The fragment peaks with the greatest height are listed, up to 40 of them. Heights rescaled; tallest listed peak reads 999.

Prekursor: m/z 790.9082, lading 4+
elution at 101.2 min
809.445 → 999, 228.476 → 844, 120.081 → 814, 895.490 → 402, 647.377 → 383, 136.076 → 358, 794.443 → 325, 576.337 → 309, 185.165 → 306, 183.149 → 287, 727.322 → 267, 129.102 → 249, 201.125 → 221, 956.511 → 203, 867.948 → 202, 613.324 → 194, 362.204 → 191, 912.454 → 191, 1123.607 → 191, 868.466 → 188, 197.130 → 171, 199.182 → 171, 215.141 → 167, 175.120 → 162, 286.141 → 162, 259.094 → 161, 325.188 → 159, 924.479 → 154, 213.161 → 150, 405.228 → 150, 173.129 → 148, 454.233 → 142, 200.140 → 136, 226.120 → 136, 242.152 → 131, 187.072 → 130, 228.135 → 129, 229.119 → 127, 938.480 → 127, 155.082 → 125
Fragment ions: b8-H2O+ at 809.445, imm F at 120.081, y8+ at 895.490, y6+ at 647.377, y7+ at 794.443, y5+ at 576.337, a2+ at 185.165, y1-H2O+ at 129.102, int. VT at 201.125, b9+ at 956.511, y16++ at 867.948, y3+ at 362.204, y10+ at 1123.607, int. IT-H2O at 197.130, int. IT at 215.141, int. GEV at 286.141, int. EE at 259.094, int. PLN at 325.188, y17++ at 924.479, b2+ at 213.161, int. VT-CO at 173.129, int. PLNE at 454.233, int. LN-CO at 200.140, int. GE at 187.072, int. LN at 228.135, int. EV at 229.119, b9-H2O+ at 938.480
ID: LVTVDEIGEVEELPLNESADITFATLNTK (confidence 0.90)
Modifications: none | Calculated mass: 3159.6075 Da | Mass error: -1.2 ppm | Matched intensity: 68% | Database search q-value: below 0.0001 | Protein: Zinc finger protein 638 (ZNF638, Q14966) | Organism: Homo sapiens | Observed mass: 3159.604 Da | Stretches of unproven order: L1-V2, T3-E9, V10-E12, P14-A19, D20-I21, T25-L26, N27-K29

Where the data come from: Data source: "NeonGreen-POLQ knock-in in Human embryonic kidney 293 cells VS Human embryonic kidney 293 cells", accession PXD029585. organism=Homo sapiens. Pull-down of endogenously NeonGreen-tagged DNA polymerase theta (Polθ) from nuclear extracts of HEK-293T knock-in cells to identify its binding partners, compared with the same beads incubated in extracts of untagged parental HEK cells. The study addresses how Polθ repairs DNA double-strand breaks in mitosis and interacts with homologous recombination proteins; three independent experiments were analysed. Experimental condition: strain: HEK-293T; material: nuclear extract; extract: mNeonGreen-Trap immunoprecipitation. Proteolytic enzyme: trypsin. Spectra from Orbitrap Exploris 480, fragmentation method HCD.